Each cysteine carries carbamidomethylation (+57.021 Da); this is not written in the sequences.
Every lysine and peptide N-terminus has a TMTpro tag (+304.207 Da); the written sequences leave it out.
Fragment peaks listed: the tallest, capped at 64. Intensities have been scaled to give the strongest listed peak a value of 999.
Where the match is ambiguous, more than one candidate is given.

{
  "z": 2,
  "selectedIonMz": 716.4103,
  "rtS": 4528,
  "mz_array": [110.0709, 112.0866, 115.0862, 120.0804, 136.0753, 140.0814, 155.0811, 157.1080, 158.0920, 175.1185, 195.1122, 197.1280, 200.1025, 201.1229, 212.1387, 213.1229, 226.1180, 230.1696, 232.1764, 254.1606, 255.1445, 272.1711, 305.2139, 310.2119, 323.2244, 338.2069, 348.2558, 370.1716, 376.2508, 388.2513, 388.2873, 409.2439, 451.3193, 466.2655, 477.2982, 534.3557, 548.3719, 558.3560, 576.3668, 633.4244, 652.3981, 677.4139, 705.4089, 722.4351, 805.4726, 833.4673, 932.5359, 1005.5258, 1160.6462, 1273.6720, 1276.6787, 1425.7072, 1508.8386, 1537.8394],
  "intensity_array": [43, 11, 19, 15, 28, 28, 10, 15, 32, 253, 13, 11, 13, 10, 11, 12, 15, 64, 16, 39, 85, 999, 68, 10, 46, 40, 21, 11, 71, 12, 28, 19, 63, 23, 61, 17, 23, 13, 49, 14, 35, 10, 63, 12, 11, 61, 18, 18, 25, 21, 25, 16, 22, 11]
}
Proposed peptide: ATVEQVLDPR
Estimated probability: 0.99
Formula: C56[13C]7H107N15[15N]2O20; Monoisotopic mass: 1430.8054 Da; Precursor error: +0.5 ppm; Backbone bonds with an ion: 8 of 9; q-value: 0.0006; Protein's organism: Mus musculus; Precursor neutral mass: 1430.806 Da
Peak annotations:
112.0866 imm. R-NH3
157.1080 y(1)-H2O
158.0920 y(1)-NH3
175.1185 y(1)
201.1229 internal-TV
254.1606 y(2)-H2O
255.1445 y(2)-NH3
272.1711 y(2)
305.2139 cleaved tag
348.2558 a(1)
370.1716 y(3)-NH3
376.2508 b(1)
477.2982 b(2)
548.3719 a(3)
558.3560 b(3)-H2O
576.3668 b(3)
677.4139 a(4)
705.4089 b(4)
805.4726 a(5)
833.4673 b(5)
932.5359 b(6)
1160.6462 b(8)

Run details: The sample material stems from Mus musculus. Recorded for this sample: material: chondrocytes; extract: total protein (unenriched); fraction: 10. The digestion used trypsin. The instrument in this experiment was Orbitrap Fusion Lumos.